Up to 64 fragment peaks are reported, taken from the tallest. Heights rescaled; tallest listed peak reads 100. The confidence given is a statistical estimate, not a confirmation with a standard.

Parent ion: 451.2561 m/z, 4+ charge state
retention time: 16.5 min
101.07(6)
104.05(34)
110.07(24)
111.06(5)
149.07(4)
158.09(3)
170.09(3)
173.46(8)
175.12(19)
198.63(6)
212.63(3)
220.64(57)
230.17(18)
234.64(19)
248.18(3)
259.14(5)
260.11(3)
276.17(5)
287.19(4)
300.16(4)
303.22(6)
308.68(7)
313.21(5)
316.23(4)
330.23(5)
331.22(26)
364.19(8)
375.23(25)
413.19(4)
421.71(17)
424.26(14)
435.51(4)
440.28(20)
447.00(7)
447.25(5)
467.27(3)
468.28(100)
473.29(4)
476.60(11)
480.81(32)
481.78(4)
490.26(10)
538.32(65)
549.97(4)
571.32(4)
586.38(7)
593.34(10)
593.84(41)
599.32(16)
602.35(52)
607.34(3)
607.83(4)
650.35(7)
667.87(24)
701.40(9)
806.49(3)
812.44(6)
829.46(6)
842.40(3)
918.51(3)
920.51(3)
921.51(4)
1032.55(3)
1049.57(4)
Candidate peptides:
#1 (tmt)-THMQDLK(tmt)DVTR (99%)
Mods: a TMT 6/10/11-plex tag on the N-terminus and a TMT 6/10/11-plex tag on K7 | Molecular formula: C71[13C]8H134N20[15N]2O23S | Theoretical neutral mass: 1800.9922 Da | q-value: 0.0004 | Protein match: Septin-4 (SEPTIN4, O43236) | Species: Homo sapiens | Precursor neutral mass: 1800.995 Da | Order not fixed by the main ion series: none
Marked peaks:
imm(Q): 101.07
imm(M): 104.05
imm(H): 110.07
y1-NH3: 158.09
y1: 175.12
cleaved tag: 230.17
b2²⁺: 234.64
y2-NH3: 259.14
internal MQ: 260.11
y2: 276.17
b3²⁺: 300.16
a1: 303.22
b1: 331.22
b4²⁺: 364.19
y3: 375.23
b5-NH3²⁺: 413.19
b5²⁺: 421.71
y5²⁺: 424.26
a2: 440.28
precursor-NH3⁴⁺: 447.00
precursor-NH3⁴⁺+i: 447.25
b2: 468.28
internal K(tmt)D: 473.29
b8³⁺: 476.60
y6²⁺: 480.81
y4: 490.26
y7²⁺: 538.32
a3: 571.32
internal DLK(tmt): 586.38
y8-H2O²⁺: 593.34
y8-NH3²⁺: 593.84
b3: 599.32
y8²⁺: 602.35
y9²⁺: 667.87
internal DLK(tmt)D: 701.40
b5: 842.40

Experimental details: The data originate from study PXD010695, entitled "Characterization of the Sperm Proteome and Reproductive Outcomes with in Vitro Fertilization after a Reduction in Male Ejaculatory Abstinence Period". Organism: Homo sapiens. Sample conditions: material: sperm from semen; clinical group: normal. The digest was prepared with trypsin. Acquired on Orbitrap Fusion with HCD.